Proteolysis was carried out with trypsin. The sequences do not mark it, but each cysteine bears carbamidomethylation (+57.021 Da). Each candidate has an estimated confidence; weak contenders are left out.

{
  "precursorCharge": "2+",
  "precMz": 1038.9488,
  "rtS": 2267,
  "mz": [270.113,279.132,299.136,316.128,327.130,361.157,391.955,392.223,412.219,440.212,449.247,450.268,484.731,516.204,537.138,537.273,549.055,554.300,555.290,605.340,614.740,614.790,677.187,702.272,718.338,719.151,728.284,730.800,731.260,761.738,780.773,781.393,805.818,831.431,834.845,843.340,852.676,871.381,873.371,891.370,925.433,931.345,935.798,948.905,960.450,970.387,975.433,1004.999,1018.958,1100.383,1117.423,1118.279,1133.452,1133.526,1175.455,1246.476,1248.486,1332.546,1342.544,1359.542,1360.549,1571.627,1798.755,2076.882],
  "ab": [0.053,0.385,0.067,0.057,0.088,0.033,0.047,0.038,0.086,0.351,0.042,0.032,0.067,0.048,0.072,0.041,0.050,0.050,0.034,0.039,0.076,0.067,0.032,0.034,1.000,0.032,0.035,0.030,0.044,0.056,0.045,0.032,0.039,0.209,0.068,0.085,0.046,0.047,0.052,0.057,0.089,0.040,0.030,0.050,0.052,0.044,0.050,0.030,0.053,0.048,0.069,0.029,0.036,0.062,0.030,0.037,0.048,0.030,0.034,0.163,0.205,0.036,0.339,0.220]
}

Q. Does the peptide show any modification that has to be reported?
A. No, none.

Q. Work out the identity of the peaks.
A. 279.132 y2 | 316.128 int(WE) | 327.130 int(PDGG) | 392.223 y3 | 440.212 int(PDGGL) | 449.247 y4 | 516.204 b4 | 614.740 b10-H2O++ | 702.272 b6 | 718.338 y7 | 805.818 b14-H2O++ | 831.431 y8 | 843.340 b15++ | 891.370 b16-NH3++ | 931.345 b8 | 960.450 y9 | 1100.383 b9-NH3 | 1117.423 b9 | 1246.476 b10 | 1342.544 b11-NH3 | 1359.542 b11 | 1360.549 b11 13C | 1571.627 b13 | 1798.755 b16 | 2076.882 precursor

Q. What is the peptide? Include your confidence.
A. {"RDDEGEDNWELPDGGLPY": "99%"}